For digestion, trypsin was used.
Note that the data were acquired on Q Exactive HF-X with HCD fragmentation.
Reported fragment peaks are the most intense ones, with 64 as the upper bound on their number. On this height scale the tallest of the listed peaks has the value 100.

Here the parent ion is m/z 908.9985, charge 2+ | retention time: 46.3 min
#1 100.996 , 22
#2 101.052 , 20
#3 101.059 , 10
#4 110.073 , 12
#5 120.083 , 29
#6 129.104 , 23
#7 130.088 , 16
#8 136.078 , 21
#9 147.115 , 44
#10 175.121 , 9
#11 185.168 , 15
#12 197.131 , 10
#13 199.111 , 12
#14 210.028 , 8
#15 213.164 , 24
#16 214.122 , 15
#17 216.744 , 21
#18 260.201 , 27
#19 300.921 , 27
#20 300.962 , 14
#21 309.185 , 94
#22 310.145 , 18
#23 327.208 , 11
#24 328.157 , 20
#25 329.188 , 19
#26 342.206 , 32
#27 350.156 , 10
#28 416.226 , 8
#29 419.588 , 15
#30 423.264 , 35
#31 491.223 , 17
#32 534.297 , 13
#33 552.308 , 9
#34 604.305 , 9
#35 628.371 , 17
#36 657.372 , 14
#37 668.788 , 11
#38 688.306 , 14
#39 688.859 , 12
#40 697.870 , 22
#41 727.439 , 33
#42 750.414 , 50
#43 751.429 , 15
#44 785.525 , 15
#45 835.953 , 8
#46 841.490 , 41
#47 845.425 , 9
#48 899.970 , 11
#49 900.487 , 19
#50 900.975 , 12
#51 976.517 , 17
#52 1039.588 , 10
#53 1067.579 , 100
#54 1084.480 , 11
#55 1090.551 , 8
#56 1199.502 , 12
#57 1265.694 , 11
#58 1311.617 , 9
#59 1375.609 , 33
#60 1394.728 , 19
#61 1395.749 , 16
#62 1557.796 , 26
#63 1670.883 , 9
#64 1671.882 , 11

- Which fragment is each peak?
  {"y1 +K": 147.115, "y2 +I": 260.201, "y3 +Y": 423.264, "y4 +E": 552.308, "y6 +PT": 750.414, "y8 +PE": 976.517, "y9 +N": 1090.551, "b6": 628.371, "b7 +V": 727.439, "b8 +N": 841.490, "b10 +PE": 1067.579, "b10(2+)": 534.297, "b12 +PT": 1265.694, "b13 +E": 1394.728, "b13(2+)": 697.870, "b14 +Y": 1557.796, "b15 +I": 1670.883, "b15(2+)": 835.953, "y1-H2O": 129.104, "y1-NH3": 130.088, "b13-H2O(2+)": 688.859, "a10": 1039.588, "parent-NH3(2+)": 900.487, "EPT-H2O internal": 310.145, "IVN internal": 327.208, "EPT internal": 328.157, "PTEY internal": 491.223, "PTEYI internal": 604.305, "imm Y": 136.078, "b15 iso1": 1671.882}

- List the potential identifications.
  RAGVMIVNPEPTEYIK
Match confidence: 99%

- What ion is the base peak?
  The peak at m/z 1067.579 is the ion b10, which here means the first 10 residues (RAGVMIVNPE), charge 1+.